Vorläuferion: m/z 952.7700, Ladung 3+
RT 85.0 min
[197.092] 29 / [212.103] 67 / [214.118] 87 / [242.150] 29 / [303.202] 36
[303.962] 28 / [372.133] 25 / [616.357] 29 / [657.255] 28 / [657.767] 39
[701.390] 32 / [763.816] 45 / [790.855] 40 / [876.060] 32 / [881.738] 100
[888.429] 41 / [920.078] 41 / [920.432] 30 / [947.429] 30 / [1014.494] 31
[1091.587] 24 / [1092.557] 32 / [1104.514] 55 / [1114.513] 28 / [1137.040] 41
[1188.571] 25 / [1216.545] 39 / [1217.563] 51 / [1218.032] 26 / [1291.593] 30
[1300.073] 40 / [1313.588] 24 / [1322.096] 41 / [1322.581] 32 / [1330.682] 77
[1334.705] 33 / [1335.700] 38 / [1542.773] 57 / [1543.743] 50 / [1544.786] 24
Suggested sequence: VNPNC[+57.0215]GSTTFVVPDLISEQQYFFR with a calcium ion in place of two protons (+37.947 Da) (unlocalised)
Estimated confidence: weak, 40%
Peaks accounted for: 197.092 [b2-NH3], 214.118 [b2], 372.133 [int PNC[+57.0215]], 790.855 [y12²⁺], 881.738 [y22³⁺], 888.429 [y6], 1104.514 [y8], 1216.545 [y20²⁺], 1313.588 [y22-NH3²⁺], 1322.096 [y22²⁺], 1330.682 [y10]

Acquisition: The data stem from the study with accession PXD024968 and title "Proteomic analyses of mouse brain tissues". Organism of origin: Mus musculus. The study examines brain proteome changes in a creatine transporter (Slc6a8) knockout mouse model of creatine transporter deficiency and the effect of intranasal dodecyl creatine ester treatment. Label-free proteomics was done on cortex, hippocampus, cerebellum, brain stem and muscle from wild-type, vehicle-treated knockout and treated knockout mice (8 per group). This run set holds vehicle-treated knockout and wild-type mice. Enzyme: trypsin. Tandem mass spectra were obtained on Q Exactive HF by means of HCD fragmentation.